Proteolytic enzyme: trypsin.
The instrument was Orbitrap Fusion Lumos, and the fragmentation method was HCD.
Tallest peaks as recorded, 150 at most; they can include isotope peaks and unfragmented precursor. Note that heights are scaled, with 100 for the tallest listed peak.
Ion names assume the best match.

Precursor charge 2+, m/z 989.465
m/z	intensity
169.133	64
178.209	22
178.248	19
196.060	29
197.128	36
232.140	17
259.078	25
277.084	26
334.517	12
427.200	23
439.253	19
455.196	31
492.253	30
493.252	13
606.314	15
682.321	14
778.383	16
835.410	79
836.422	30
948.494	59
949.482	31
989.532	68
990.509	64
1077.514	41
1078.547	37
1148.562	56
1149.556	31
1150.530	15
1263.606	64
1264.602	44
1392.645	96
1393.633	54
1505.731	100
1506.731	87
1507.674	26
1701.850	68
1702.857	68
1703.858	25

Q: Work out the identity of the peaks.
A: 1505.73 is y14; 1392.65 is y13; 1506.73 is y14 isotope; 835.41 is y8; 1702.86 is y16 isotope; 1701.85 is y16; 169.13 is internal-PV-28; 1263.61 is y12; 948.49 is y9; 1148.56 is y11; 1264.60 is y12 isotope; 1077.51 is y10; 197.13 is internal-PV; 1149.56 is y11 isotope; 455.20 is b4-18; 492.25 is y4; 277.08 is b2; 259.08 is b2-18; 1703.86 is y16 2nd isotope; 439.25 is internal-PVLE; 232.14 is y2; 778.38 is y7; 493.25 is y4 isotope

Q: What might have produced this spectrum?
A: EM[+15.9949]PVLEDAEIGATNPYGR
How sure: 99%
Next best: none